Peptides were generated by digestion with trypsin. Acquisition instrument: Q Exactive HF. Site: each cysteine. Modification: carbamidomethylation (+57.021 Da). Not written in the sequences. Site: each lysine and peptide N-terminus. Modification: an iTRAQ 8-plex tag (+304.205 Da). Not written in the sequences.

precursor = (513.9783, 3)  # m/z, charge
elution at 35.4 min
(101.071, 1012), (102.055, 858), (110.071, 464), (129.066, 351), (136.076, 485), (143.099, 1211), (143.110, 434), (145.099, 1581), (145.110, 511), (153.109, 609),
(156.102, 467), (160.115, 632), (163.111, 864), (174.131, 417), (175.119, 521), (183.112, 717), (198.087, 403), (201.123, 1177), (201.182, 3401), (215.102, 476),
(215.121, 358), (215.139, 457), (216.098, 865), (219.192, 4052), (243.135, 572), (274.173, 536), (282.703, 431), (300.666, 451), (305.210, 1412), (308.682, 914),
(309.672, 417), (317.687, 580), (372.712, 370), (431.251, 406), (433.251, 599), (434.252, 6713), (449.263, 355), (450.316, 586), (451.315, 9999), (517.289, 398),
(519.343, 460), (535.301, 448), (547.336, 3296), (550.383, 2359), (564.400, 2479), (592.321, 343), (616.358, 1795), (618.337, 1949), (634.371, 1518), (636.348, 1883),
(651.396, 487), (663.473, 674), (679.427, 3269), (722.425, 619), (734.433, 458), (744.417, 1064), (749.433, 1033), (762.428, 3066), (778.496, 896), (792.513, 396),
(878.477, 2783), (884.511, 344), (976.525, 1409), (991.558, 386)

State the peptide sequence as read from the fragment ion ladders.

Precursor record: m/z 513.9783 | charge 3+ | neutral mass 1538.913 Da.

y fragments, read from the C-terminus, starting with one water and one proton (19.018):
y1 451.315: +432.297 = K(+304.21)
y2 564.400: +113.085 = L/I
y3 679.427: +115.027 = D
y4 778.496: +99.069 = V
Step from the final y ion to the whole peptide (MH+): 761.42 = an unresolved gap

The b ladder begins at 1.007 (a proton) and is read from the N-terminus:
b1 434.252: +433.245 = E with the terminal +304.21
b2 547.336: +113.084 = L/I
b3 634.371: +87.035 = S
b4 762.428: +128.057 = Q
b6 976.525: +214.097 = a gap that could be D + V
Final b -> MH+ less water: 545.38 = a gap that could be K(+304.21) + L/I

The peptide comes out as ELSQVDLK, calculated mass 1538.913 Da. The mass differences alone cannot distinguish L from I.

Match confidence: 99%
Ions assigned:
Imm-Q: 101.071
Imm-E: 102.055
internal-LS-H2O: 183.112
internal-SQ-H2O: 198.087
internal-LS: 201.123
internal-VD: 215.102
internal-SQ: 216.098
y(2) 2+: 282.703
intact tag: 305.210
b(1): 434.252
y(1): 451.315
a(2): 519.343
b(2): 547.336
y(2): 564.400
b(3)-H2O: 616.358
b(3): 634.371
y(3): 679.427
a(4): 734.433
b(4)-H2O: 744.417
b(4): 762.428
y(4): 778.496
b(6): 976.525